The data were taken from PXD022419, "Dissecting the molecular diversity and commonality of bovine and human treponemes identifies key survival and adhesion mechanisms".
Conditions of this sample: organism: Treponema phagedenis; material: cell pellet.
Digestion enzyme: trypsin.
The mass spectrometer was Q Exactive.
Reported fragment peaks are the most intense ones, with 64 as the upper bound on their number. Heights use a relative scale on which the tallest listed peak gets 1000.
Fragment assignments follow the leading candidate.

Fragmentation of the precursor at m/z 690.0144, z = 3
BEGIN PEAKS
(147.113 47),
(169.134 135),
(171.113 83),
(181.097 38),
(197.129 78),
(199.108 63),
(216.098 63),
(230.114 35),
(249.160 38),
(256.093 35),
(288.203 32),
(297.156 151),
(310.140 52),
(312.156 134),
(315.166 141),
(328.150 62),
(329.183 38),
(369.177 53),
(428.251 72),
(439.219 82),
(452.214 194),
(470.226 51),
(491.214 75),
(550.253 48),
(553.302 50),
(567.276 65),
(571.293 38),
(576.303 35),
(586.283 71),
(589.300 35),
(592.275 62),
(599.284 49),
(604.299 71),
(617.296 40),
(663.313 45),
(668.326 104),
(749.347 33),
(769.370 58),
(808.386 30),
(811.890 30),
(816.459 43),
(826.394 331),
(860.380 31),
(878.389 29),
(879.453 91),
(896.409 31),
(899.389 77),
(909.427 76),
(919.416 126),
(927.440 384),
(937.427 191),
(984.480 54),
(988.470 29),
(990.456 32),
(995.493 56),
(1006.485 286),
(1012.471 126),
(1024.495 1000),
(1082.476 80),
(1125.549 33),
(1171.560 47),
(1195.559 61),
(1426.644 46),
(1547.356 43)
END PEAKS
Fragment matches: y1 at 147.113, PV-CO internal at 169.134, PT-CO internal at 171.113, PT-H2O internal at 181.097, PV internal at 197.129, PT internal at 199.108, SQ internal at 216.098, TQ internal at 230.114, b3-H2O at 297.156, PVD internal at 312.156, b3 at 315.166, SQL internal at 329.183, PVDG internal at 369.177, b4 at 428.251, y3 at 439.219, PVDGT internal at 470.226, y4-NH3 at 550.253, y4 at 567.276, y10²⁺ at 586.283, PVDGTF internal at 617.296, y5 at 668.326, y6 at 769.370, y7-H2O at 808.386, y15-H2O²⁺ at 811.890, y7 at 826.394, b9-H2O at 879.453, y8-H2O at 909.427, y8 at 927.440, y9-H2O at 1006.485, y9 at 1024.495, y10 at 1171.560, y13-H2O at 1426.644
Proposed sequence: VSQLPVDGTFPTGTTQYEK
Confidence in the match: almost certain, 99%
Mods: none; Elemental formula: C92H142N22O32; Calculated mass: 2067.0161 Da; Precursor mass error: +2.6 ppm; Bond coverage: 11 of 18; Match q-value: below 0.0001